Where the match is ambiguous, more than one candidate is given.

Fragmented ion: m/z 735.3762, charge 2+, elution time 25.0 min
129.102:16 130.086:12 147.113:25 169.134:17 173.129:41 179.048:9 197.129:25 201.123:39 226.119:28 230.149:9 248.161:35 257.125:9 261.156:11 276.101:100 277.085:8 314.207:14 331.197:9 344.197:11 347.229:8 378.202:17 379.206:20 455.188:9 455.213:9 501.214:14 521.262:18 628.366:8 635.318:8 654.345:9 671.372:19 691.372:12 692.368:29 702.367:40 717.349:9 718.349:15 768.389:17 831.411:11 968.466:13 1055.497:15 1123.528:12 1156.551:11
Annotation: y1-H2O (129.102), y1-NH3 (130.086), y1 (147.113), a2 (173.129), b2 (201.123), y2-H2O (230.149), y2 (248.161), b3 (314.207), y3 (347.229), internal TSHE (455.188), internal PEEV (455.213), y11 2+ (635.318), y6 (702.367), b7 (768.389), y7 (831.411), y8 (968.466), y9 (1055.497), b10 (1123.528), y10 (1156.551)
First choice: SLLTSHEPEEVTK (0.99)
Mass error: -2.1 ppm; Explained intensity: 46%; Bonds covered: 9 of 12; Protein: NLR family CARD domain-containing protein 4 (NLRC4, Q9NPP4); Precursor neutral mass: 1468.738 Da; Residues the ladder does not order: S1-L2, P8-E10

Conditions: Taxon: Homo sapiens. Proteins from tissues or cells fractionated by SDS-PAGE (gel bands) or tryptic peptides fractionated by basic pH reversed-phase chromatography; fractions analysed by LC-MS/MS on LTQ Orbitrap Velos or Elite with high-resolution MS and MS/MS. Conditions of this sample: clinical group: histologically normal; time: adult; material: monocytes; extract: basic reversed-phase peptide fractionation; method: basic reversed-phase fractionation, LTQ Orbitrap Elite; fraction: 23. How were the ions fragmented? By HCD.